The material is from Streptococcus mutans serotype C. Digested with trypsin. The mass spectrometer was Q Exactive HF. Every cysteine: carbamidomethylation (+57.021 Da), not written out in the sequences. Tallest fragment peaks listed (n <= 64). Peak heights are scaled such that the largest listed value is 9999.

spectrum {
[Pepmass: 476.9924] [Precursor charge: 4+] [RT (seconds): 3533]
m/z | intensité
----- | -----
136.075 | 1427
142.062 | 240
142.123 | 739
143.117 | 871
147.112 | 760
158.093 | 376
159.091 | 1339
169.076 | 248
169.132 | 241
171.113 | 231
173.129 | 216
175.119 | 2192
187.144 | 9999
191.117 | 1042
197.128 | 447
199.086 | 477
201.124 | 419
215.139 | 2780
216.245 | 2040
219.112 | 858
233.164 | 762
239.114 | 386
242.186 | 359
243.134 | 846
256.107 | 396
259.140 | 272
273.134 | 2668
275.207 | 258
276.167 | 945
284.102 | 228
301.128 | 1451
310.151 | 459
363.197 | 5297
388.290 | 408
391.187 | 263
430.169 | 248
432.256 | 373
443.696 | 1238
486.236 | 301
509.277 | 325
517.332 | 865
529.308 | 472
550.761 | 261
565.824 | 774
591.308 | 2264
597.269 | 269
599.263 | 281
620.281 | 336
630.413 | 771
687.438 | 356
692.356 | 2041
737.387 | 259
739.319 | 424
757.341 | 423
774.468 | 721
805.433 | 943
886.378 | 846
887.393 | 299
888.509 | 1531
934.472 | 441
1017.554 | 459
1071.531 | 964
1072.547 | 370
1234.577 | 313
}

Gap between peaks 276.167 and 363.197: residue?
Gap 87.030: serine (S), residue mass 87.032.

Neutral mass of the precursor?
The m/z less the proton mass (1.00728), all multiplied by 4, is 1903.940 Da.

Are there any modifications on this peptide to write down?
No, none to report.

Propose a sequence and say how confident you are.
{"TLFATHYHELTDLSTR": "99%"}

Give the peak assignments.
136.075 (immonium Y), 158.093 (y1-NH3), 173.129 (internal LS-CO), 175.119 (y1), 187.144 (a2), 191.117 (internal FA-CO), 197.128 (b2-H2O), 201.124 (internal LS), 215.139 (b2), 219.112 (internal FA), 239.114 (internal TH), 243.134 (internal EL), 259.140 (y2-NH3), 276.167 (y2), 310.151 (internal ATH), 363.197 (y3), 430.169 (internal YHE), 486.236 (b8++), 550.761 (b9++), 591.308 (y5), 692.356 (y6), 805.433 (y7), 934.472 (y8), 1071.531 (y9)
Probably mixed in: NWLENSGLELKK, charge 3, m/z 477.59; its peaks: 147.112 (y1), 275.207 (y2), 301.128 (b2), 388.290 (y3), 517.332 (y4), 630.413 (y5), 687.438 (y6), 774.468 (y7), 888.509 (y8), 1017.554 (y9)